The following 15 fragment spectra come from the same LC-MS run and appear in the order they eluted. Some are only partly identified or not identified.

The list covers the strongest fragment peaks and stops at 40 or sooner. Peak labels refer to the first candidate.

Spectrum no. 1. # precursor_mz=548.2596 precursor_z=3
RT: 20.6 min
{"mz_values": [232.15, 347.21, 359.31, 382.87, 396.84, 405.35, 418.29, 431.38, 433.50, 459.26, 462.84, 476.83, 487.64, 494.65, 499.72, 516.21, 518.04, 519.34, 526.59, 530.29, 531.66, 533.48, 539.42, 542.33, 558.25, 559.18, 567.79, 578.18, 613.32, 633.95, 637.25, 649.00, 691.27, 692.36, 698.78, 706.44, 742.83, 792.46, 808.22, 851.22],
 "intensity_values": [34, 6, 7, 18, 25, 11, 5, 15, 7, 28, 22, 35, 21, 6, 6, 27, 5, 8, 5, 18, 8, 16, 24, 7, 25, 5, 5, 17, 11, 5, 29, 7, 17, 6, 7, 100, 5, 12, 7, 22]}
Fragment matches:
y2 232.15
y3 347.21
y4 418.29
y5 578.18
y6 691.27
y7 851.22
y8^2+ 494.65
b1 359.31
b3 558.25
b5 792.46
b5^2+ 396.84
b6^2+ 476.83
b7^2+ 533.48
b8^2+ 613.32
b9^2+ 649.00
b10^2+ 706.44
b4-H2O 637.25
a2 459.26
a3 530.29
precursor-H2O^3+ 542.33
b3 13C 559.18
y6 13C 692.36
ID: [TMT6plex]-EQAPHC[Carbamidomethyl]IC[Carbamidomethyl]AN[Deamidated]GR (prob. 90%)

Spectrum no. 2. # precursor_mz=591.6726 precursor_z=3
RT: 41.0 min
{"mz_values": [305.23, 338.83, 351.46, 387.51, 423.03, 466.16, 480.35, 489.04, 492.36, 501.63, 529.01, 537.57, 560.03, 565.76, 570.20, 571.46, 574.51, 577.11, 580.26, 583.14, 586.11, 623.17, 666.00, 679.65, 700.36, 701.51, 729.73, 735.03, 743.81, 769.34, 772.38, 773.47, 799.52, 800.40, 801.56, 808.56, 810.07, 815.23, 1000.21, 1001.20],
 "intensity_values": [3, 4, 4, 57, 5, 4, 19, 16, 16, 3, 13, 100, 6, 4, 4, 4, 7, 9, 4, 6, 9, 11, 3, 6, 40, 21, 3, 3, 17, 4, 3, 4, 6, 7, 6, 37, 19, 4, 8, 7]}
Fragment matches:
y4 529.01
y6 700.36
y7 815.23
y9 1000.21
b3^2+ 387.51
b6^2+ 537.57
b7^2+ 565.76
b8^2+ 623.17
b10^2+ 743.81
y6 13C 701.51
ID: [TMT6plex]-AK[TMT6plex]DANN[Deamidated]GNLQLR (prob. 95%)

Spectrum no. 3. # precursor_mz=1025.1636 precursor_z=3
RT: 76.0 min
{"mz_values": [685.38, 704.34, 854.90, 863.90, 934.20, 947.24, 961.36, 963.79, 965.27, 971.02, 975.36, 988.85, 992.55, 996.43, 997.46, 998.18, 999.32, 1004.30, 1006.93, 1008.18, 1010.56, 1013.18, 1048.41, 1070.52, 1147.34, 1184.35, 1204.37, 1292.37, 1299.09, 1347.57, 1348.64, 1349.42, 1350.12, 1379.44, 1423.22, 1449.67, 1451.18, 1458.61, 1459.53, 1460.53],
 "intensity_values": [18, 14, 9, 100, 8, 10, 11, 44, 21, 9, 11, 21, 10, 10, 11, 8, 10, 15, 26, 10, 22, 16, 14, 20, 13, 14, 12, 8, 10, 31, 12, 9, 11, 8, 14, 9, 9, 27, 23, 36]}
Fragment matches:
y4 704.34
y6 934.20
y7 1048.41
y10 1347.57
y15^2+ 971.02
y20^2+ 1184.35
y22^2+ 1299.09
y23^2+ 1379.44
b7 965.27
b14^2+ 863.90
b16^2+ 963.79
b17^2+ 1013.18
b18^2+ 1070.52
b22^2+ 1292.37
b7-H2O 947.24
b14-H2O^2+ 854.90
b17-H2O^2+ 1004.30
y10 13C 1348.64
ID: [TMT6plex]-SC[Carbamidomethyl]TQSATAPQQEADAEVNTETLNK[TMT6plex] + a sodium ion in place of a proton (+21.982 Da) (site open) (prob. 40%)

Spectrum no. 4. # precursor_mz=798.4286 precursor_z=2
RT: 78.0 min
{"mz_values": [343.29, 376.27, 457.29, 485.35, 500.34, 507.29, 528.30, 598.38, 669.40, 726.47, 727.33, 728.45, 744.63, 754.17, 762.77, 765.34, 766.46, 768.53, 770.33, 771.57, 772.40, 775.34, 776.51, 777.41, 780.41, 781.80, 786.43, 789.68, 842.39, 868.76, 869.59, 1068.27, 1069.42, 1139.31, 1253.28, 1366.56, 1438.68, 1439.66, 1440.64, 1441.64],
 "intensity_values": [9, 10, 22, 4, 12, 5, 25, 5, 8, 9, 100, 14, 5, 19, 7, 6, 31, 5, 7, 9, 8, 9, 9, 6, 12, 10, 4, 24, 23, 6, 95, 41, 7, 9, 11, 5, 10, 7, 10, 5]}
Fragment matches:
y1 376.27
y2 507.29
y4 727.33
y5 842.39
y7 1068.27
y8 1139.31
y9 1253.28
b1 343.29
b2 457.29
b3 528.30
b5 754.17
b6 869.59
a3 500.34
a5 726.47
precursor-H2O^2+ 789.68
y4 13C 728.45
y7 13C 1069.42
ID: [TMT6plex]-LNAPEN[Deamidated]GYMK[TMT6plex] (prob. 98%)

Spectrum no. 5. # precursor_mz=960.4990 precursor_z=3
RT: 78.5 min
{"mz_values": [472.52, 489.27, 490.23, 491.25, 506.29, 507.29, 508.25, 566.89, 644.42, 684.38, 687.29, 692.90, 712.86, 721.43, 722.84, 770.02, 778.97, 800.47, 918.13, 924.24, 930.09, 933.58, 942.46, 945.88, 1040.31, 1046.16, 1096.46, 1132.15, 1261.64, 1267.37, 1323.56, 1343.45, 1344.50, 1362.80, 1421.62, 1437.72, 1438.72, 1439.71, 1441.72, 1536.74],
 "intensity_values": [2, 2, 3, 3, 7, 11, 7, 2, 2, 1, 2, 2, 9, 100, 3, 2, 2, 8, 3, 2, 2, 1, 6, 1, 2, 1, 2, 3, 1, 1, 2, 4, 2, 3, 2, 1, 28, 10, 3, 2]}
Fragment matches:
y12 1441.72
y12^2+ 721.43
y13^2+ 778.97
b4 687.29
b5 800.47
b8 1096.46
b11 1438.72
y13-H2O^2+ 770.02
y12-NH3^2+ or y12-H2O^2+ 712.86
b11 13C 1439.71
ID: [TMT6plex]-QNSQLPAQVQN[Deamidated]GPSQEELEIQRR (prob. 90%)

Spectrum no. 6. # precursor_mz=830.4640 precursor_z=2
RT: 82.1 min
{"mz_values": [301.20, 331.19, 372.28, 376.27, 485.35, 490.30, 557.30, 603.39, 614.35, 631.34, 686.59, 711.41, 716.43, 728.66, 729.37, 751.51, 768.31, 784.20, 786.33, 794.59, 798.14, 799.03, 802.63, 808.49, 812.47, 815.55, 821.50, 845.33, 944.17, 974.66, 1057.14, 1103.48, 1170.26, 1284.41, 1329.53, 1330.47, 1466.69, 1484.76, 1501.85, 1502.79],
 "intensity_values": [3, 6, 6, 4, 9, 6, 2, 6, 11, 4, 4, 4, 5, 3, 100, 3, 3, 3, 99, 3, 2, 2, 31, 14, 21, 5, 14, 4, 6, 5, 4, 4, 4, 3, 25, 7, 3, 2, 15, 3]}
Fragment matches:
y1 376.27
y2 490.30
y3 603.39
y4 716.43
y5 845.33
y6 974.66
y7 1103.48
y9 1329.53
b1 331.19
b3 557.30
b5 815.55
precursor-H2O^2+ 821.50
y9 13C 1330.47
ID: [TMT6plex]-TPEEEEILNK[TMT6plex] (prob. 99%)

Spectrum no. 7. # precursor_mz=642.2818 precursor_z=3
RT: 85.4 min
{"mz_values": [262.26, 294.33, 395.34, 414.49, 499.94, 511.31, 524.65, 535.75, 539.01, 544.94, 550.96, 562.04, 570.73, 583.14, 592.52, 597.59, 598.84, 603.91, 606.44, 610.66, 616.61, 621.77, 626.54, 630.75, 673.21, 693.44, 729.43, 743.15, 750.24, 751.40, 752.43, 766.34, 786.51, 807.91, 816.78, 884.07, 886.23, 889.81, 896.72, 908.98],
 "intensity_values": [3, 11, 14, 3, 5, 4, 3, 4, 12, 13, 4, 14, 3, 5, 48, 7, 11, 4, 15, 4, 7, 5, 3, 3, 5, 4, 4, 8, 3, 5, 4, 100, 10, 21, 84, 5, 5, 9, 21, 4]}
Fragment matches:
y2 294.33
y3 395.34
y10^2+ 598.84
b4 616.61
b6 786.51
b9^2+ 524.65
b10^2+ 592.52
b11^2+ 673.21
b12^2+ 766.34
b13^2+ 816.78
b14^2+ 896.72
ID: [TMT6plex]-NANSLGGGFHC[Carbamidomethyl]WTC[Carbamidomethyl]D (prob. 95%)

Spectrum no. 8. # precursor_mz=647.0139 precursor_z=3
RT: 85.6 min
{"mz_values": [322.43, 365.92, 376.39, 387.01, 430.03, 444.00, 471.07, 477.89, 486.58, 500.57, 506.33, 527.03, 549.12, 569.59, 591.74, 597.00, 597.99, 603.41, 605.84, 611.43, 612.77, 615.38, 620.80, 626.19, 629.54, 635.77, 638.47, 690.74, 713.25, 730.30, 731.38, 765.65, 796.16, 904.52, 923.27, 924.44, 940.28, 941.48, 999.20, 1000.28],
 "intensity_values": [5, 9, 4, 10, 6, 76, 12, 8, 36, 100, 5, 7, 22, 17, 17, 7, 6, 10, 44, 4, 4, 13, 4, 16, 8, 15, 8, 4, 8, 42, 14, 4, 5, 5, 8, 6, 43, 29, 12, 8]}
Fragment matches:
y6 730.30
y6^2+ 365.92
y8 940.28
y8^2+ 471.07
y9^2+ 527.03
b2 506.33
b4^2+ 387.01
b5^2+ 444.00
b6 999.20
b6^2+ 500.57
b7^2+ 549.12
b8^2+ 605.84
y6-NH3 713.25
y8-NH3 923.27
y6 13C 731.38
y8-NH3 13C 924.44
y8 13C 941.48
b6 13C 1000.28
ID: [TMT6plex]-YLHENLPIPQRNTN[Deamidated] (prob. 55%); [TMT6plex]-YLHENLPIPQRN[Deamidated]TN (prob. 35%); [TMT6plex]-YLHENLPIPQ[Deamidated]RNTN (prob. 5%)

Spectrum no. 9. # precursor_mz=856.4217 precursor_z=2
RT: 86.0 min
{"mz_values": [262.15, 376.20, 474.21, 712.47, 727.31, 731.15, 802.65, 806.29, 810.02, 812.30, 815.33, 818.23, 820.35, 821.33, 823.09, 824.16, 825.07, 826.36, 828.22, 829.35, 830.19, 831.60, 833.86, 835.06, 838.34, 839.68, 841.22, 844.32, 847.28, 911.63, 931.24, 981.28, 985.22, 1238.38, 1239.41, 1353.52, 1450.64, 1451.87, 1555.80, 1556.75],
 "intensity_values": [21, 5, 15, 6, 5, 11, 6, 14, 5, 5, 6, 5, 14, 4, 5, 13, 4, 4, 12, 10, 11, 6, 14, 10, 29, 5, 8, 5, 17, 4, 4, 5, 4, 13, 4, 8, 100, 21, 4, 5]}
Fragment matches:
y2 262.15
y9 981.28
y12 1238.38
y13 1353.52
b2 474.21
b5 731.15
b6 830.19
b7 931.24
b12 1450.64
b6-H2O 812.30
precursor-H2O^2+ 847.28
y12 13C 1239.41
ID: [TMT6plex]-EDAGEVTFSLGN[Deamidated]SR (prob. 70%)

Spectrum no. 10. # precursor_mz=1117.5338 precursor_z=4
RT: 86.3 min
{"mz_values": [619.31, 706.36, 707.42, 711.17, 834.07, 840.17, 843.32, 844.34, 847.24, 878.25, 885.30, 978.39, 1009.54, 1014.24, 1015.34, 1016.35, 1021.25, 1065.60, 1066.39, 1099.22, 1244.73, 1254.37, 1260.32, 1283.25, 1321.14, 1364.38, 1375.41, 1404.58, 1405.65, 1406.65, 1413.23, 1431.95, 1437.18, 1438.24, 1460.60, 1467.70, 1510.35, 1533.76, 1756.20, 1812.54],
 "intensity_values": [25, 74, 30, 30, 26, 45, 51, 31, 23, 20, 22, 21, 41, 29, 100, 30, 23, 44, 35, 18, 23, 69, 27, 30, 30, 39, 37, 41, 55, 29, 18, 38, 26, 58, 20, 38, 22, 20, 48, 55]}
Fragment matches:
y3 619.31
y4 706.36
y5 843.32
y15^2+ 1065.60
y19^3+ 878.25
y21^2+ 1438.24
y22^3+ 978.39
y23^3+ 1021.25
b5 885.30
b6 1014.24
b10 1404.58
y18-H2O^3+ or y18-NH3^3+ 834.07
y4 13C 707.42
y5 13C 844.34
ID: [TMT6plex]-IYYSEETSSDQGNEDEEEPK[TMT6plex]EVSSSTELHSNEK[TMT6plex] with an M+3 precursor (prob. 90%)

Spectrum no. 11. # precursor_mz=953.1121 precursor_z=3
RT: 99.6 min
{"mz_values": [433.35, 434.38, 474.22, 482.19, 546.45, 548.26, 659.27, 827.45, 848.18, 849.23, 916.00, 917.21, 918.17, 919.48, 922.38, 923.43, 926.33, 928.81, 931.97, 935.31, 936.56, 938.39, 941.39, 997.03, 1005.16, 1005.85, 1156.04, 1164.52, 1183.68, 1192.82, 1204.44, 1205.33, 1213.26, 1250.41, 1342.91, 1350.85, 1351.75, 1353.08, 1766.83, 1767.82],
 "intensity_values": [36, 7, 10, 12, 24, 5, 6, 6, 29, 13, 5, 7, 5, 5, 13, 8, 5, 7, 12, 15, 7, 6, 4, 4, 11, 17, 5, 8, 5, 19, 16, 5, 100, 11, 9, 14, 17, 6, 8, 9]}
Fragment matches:
y2 433.35
y3 548.26
y7^2+ 546.45
y12^2+ 827.45
y15^2+ 1005.85
y18^2+ 1192.82
y19^2+ 1250.41
b2 474.22
b5 848.18
b8 1204.44
b13 1766.83
b14^2+ 941.39
b18^2+ 1213.26
y18-H2O^2+ 1183.68
b14-H2O^2+ 931.97
y2 13C 434.38
b5 13C 849.23
b8 13C 1205.33
b13 13C 1767.82
ID: [TMT6plex]-EDC[Carbamidomethyl]VDINEC[Carbamidomethyl]SLSDNLC[Carbamidomethyl]RN[Deamidated]GK[TMT6plex] (prob. 90%)

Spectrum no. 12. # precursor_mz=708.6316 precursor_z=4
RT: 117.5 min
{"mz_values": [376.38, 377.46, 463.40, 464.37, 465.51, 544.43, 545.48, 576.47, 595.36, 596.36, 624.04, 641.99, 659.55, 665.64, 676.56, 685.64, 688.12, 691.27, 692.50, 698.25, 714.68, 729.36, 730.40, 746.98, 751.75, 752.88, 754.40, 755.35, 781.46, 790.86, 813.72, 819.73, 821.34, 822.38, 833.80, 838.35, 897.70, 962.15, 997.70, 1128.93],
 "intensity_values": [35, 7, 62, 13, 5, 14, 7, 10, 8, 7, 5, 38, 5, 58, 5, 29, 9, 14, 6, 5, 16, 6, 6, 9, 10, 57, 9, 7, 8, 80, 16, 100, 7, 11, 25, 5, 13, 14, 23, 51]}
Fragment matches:
y1 376.38
y2 463.40
y3 576.47
y4 691.27
y9^2+ 665.64
y11^2+ 729.36
b7^2+ 624.04
b8^2+ 688.12
b10^2+ 751.75
b11^2+ 833.80
b12^2+ 897.70
b13^2+ 962.15
b14^2+ 997.70
b16^2+ 1128.93
y1 13C 377.46
y2 13C 464.37
ID: [TMT6plex]-K[TMT6plex]QTIDN[Deamidated]SQGAYQEAFDISK[TMT6plex] (prob. 85%); [TMT6plex]-K[TMT6plex]Q[Deamidated]TIDNSQGAYQEAFDISK[TMT6plex] (prob. 10%); [TMT6plex]-K[TMT6plex]QTIDNSQ[Deamidated]GAYQEAFDISK[TMT6plex] (prob. 5%)

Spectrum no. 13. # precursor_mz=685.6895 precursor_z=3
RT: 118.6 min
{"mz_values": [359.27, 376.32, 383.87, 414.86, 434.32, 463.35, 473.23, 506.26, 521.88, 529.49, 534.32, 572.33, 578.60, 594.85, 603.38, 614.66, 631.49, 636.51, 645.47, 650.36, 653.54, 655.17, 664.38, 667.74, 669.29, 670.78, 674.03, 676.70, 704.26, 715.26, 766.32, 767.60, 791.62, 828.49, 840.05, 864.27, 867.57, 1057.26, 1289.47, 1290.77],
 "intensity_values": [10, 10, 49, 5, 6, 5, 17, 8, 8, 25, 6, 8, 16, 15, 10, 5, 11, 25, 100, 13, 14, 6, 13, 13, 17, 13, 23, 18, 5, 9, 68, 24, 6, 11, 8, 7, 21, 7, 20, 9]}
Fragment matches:
y3 359.27
y4 473.23
y5 572.33
y6 669.29
y7 766.32
y7^2+ 383.87
y8 867.57
y8^2+ 434.32
y11^2+ 614.66
y12^2+ 670.78
b5 715.26
b6 828.49
b6^2+ 414.86
b8^2+ 529.49
b9^2+ 594.85
b10 1289.47
b10^2+ 645.47
b10-H2O^2+ 636.51
b14-H2O^2+ 840.05
ID: [TMT6plex]-NSGNLLNDMTPPVNPSR (prob. 99%)

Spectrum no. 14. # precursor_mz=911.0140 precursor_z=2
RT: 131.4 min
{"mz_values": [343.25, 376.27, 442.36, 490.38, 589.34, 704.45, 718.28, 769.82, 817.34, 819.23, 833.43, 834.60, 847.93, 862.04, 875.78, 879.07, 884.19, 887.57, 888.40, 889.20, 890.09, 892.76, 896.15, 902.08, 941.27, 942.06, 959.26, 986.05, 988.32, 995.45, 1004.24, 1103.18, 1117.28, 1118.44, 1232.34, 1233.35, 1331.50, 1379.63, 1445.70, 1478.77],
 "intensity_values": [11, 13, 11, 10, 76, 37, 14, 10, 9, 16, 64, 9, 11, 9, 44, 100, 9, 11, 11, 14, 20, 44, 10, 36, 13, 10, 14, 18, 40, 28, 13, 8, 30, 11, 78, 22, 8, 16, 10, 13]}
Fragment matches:
y1 376.27
y2 490.38
y4 704.45
y5 817.34
y7 988.32
y9 1232.34
y10 1379.63
y11 1478.77
b1 343.25
b2 442.36
b4 718.28
b5 833.43
b7 1004.24
b8 1117.28
b10 1331.50
b11 1445.70
y3 or b3 589.34
precursor-H2O^2+ 902.08
b5 13C 834.60
b8 13C 1118.44
y9 13C 1233.35
ID: [TMT6plex]-IVFEDGNIN[Deamidated]VNK[TMT6plex] (prob. 95%)

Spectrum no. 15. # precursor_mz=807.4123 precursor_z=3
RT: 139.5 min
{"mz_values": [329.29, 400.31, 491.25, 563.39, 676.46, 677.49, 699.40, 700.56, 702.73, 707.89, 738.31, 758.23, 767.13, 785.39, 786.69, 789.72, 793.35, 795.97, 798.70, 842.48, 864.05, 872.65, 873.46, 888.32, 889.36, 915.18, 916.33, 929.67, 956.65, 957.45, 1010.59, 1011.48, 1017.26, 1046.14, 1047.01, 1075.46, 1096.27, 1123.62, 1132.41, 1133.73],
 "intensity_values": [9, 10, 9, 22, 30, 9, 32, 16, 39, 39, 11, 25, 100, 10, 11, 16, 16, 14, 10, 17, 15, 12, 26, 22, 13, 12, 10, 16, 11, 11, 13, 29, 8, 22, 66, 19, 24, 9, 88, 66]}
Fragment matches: no assignments
ID: no confident match

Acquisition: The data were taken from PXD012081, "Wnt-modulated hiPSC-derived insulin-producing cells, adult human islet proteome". Source organism: Homo sapiens. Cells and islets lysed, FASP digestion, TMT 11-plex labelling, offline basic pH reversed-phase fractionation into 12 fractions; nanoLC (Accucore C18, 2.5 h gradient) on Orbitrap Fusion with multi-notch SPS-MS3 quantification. Conditions of this sample: run type: fraction series; material: hiPSC-derived pancreatic endocrine cells and adult pancreatic islets (mixed in TMT pool); extract: basic pH reversed-phase peptide fraction. Proteins were cut into peptides with trypsin. How were the spectra acquired? On Orbitrap Fusion, using CID. The fragment scans are low resolution (about ±0.5 m/z).